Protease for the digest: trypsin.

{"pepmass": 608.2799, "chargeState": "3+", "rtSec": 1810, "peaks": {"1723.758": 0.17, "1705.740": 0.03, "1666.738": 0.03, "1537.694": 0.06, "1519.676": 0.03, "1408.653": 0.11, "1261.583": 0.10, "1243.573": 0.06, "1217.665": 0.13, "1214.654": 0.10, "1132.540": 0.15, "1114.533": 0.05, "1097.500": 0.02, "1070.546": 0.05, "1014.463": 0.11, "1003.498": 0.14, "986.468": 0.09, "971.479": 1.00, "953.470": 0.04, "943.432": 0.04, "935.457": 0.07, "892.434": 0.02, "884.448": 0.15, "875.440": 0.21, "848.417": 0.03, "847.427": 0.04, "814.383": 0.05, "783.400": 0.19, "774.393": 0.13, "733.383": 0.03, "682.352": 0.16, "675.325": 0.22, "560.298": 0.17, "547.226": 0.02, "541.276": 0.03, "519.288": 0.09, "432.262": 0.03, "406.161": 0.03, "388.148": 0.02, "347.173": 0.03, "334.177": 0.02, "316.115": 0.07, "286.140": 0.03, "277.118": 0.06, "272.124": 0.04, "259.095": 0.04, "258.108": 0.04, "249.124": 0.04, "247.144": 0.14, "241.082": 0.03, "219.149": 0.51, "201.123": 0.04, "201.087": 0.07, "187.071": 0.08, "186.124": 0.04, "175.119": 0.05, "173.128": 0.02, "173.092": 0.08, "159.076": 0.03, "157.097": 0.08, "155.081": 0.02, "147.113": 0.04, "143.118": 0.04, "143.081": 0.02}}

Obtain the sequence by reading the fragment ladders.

In neutral form, the 3+ precursor at m/z 608.2799 has a mass of 1821.818 Da.

y series, read from the C-terminus, beginning at water plus a proton (19.018):
y1 147.113: +128.095 = K
y3 347.173: +200.060 = tentatively A + E, order unknown
y5 560.298: +213.125 = tentatively G + R, or N + V, order unknown
y6 675.325: +115.027 = D
y7 774.393: +99.068 = V
y8 875.440: +101.047 = T
y9 1003.498: +128.058 = Q
y10 1132.540: +129.042 = E
y11 1261.583: +129.043 = E
y12 1408.653: +147.070 = F
y13 1537.694: +129.041 = E
y14 1666.738: +129.044 = E
y15 1723.758: +57.020 = G
Going from the last y ion to the whole peptide (MH+): 99.07 = V

Beginning at a proton (1.007), read the b ions from the N-terminus:
b? 157.097: +156.090 = tentatively R, or G + V, order unknown
b? 286.140: +129.043 = E

Partial sequence: VGEEFEEQTVD[213.125 Da][200.060 Da]K.

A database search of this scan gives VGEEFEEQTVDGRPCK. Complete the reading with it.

213.125: GR, 213.123 by calculation
200.060: PC, 200.062 by calculation
The whole peptide comes to 1821.820 Da, against 1821.818 measured.

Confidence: 0.99
Peak labels:
147.11: y1
347.17: y3
560.30: y5
675.33: y6
774.39: y7
875.44: y8
1003.50: y9
1132.54: y10
1261.58: y11
1408.65: y12
1537.69: y13
1666.74: y14
1723.76: y15
157.10: b2
286.14: b3
986.47: y9-NH3
1114.53: y10-H2O
1243.57: y11-H2O
1519.68: y13-H2O
1705.74: y15-H2O
272.12: internal VDG
316.12: internal GEE
388.15: internal EEF-H2O
406.16: internal EEF